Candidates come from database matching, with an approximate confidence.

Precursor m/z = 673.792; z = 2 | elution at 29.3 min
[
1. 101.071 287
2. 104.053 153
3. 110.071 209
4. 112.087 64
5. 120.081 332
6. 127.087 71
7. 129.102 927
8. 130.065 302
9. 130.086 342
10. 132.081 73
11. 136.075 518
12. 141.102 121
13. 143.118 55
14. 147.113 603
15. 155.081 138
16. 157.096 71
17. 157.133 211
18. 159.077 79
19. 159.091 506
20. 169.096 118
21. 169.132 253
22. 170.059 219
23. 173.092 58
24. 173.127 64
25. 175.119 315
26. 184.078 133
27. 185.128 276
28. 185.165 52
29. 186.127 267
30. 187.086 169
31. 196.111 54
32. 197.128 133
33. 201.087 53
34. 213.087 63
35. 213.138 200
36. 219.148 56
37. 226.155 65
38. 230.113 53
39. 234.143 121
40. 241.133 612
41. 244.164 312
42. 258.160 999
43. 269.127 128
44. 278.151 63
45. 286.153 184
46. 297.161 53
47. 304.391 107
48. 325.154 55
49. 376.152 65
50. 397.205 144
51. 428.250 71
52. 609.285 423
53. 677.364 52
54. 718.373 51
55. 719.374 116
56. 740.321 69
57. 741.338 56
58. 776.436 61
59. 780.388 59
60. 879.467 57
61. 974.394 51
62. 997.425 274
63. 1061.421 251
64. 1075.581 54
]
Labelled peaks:
  147.113 y1 +K
  234.143 y2 +S
  397.205 y3 +Y
  609.285 y5 +PD
  740.321 y6 +M
  974.394 y8 +SM[+15.9949]
  1061.421 y9 +S
  286.153 b2 +WV
  129.102 y1-H2O
  130.086 y1-NH3
  997.425 y9-CH4SO
  258.160 a2
  104.053 M immonium
  136.075 Y immonium
  159.091 W immonium
Top hit: WVSSM[+15.9949]MPDYSK - fairly confident, 95%
Modified residues: oxidation on M5; Chemical formula: C59H87N13O19S2; Cleavages seen: 7 of 10; Stretches of unproven order: W1-V2, S4-M5, P7-D8

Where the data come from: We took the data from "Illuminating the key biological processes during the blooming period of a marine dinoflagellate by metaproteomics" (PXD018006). The biological material was derived from Prorocentrum donghaiense. The sample: material: cells (field phytoplankton); setting: coastal sea, dinoflagellate bloom area; extract: tryptic peptides, high-pH reversed-phase fraction. The proteins had been digested by trypsin. Spectra were recorded on Q Exactive HF using HCD fragmentation.